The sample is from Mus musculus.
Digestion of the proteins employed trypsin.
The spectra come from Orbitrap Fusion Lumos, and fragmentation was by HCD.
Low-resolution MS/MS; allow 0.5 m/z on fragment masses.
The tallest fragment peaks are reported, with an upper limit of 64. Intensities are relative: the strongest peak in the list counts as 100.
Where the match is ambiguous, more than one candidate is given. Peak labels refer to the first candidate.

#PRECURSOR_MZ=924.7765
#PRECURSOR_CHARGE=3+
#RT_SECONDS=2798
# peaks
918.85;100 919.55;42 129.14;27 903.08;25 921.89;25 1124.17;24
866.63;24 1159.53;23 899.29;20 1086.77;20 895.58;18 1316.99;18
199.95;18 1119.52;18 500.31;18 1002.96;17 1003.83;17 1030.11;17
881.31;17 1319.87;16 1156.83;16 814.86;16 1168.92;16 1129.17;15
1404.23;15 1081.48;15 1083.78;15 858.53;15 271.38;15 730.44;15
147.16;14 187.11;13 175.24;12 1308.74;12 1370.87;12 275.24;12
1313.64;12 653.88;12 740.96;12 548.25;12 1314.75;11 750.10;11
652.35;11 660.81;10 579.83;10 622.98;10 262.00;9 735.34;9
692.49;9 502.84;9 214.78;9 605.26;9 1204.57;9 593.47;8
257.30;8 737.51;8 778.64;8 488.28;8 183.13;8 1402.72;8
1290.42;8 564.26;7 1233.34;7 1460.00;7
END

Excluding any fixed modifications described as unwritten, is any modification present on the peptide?
No modification to report.

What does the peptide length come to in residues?
Its length is 25 residues.

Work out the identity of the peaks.
147.16: y1
275.24: y2
500.31: y4
858.53: y7
564.26: y10++
1370.87: y13
1083.78: y20++
1308.74: y24++
579.83: b10++
1402.72: b12
1086.77: b20++
129.14: a1 or y1-H2O
730.44: y6 or b13++
1313.64: y12 or b24++
918.85: parent-H2O+++

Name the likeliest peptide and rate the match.
  RTGYESGDYEMLGEGLGVKETPQQK (0.99)